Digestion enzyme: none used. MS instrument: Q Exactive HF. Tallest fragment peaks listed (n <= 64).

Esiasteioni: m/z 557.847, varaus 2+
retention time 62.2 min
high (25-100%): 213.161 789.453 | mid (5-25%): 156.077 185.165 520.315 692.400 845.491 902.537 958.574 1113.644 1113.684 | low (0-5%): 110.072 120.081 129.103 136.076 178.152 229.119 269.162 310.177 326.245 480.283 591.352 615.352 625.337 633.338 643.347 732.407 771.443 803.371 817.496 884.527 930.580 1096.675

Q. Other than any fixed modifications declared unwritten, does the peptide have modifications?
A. Nope.

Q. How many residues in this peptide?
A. Its length is 10 residues.

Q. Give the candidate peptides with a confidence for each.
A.
  VIIPTAPLYK | 99%

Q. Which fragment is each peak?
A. [(129.103, "y1-18"), (136.076, "immonium Y"), (185.165, "a2"), (213.161, "b2"), (310.177, "y2"), (326.245, "b3"), (480.283, "PTAPL internal"), (520.315, "y4"), (591.352, "y5"), (643.347, "PTAPLY internal"), (692.400, "y6"), (771.443, "y7-18"), (789.453, "y7"), (884.527, "y8-18"), (902.537, "y8")]

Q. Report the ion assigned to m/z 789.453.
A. That's y7 at m/z 789.453, in other words the last 7 residues (PTAPLYK), charge 1+.

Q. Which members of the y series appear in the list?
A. y2, y4, y5, y6, y7 and y8.